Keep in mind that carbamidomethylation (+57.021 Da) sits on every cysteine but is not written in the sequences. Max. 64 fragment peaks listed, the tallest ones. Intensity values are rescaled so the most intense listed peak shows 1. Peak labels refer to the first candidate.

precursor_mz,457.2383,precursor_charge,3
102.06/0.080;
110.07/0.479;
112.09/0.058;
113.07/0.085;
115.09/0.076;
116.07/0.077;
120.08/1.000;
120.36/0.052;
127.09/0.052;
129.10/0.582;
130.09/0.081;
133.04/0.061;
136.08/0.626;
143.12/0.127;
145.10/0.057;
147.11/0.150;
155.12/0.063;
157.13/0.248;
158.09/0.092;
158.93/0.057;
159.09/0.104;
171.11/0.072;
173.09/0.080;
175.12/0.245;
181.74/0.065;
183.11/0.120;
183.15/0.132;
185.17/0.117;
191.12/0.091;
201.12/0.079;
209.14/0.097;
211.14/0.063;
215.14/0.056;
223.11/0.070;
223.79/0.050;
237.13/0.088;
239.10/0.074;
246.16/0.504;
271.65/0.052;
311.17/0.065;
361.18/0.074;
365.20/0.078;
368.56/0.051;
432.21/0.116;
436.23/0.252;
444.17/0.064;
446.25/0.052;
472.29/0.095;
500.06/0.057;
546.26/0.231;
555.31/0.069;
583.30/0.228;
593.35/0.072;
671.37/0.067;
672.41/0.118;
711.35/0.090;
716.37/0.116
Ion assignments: y1+ = 175.12 | y2+ = 246.16 | y3+ = 361.18 | y5+ = 546.26 | y7+ = 716.37 | b2+ = 237.13 | b4+ = 365.20 | b5+ = 436.23 | b6+ = 583.30 | b8+ = 711.35 | y1-NH3+ = 158.09 | a2+ = 209.14 | a6+ = 555.31 | internal GL-CO = 143.12 | internal GL = 171.11 | H immonium = 110.07 | R-NH3 immonium = 112.09 | F immonium = 120.08
Match: HVGAAFAGLNADAR
Conf.: 99%
PTMs: none
Molecular formula: C59H92N20O18
Calculated monoisotopic mass: 1368.6898 Da
Error: +2.4 ppm
Bonds covered: 10 of 13
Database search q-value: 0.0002
Protein: Proteasome subunit alpha type (RRG08_042785, A0AAE1CKI3)
Protein positions: 73-86
Taxon: Elysia crispata
Observed mass: 1368.693 Da
Order taken from the database: H1-V2, G3-A4, N10-A11

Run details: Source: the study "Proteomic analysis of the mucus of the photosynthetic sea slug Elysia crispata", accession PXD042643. Organism of origin: Elysia crispata. The sample: material: mucus; time: adult. Enzyme used for proteolysis: trypsin. The instrument was Q Exactive, and the fragmentation method was HCD.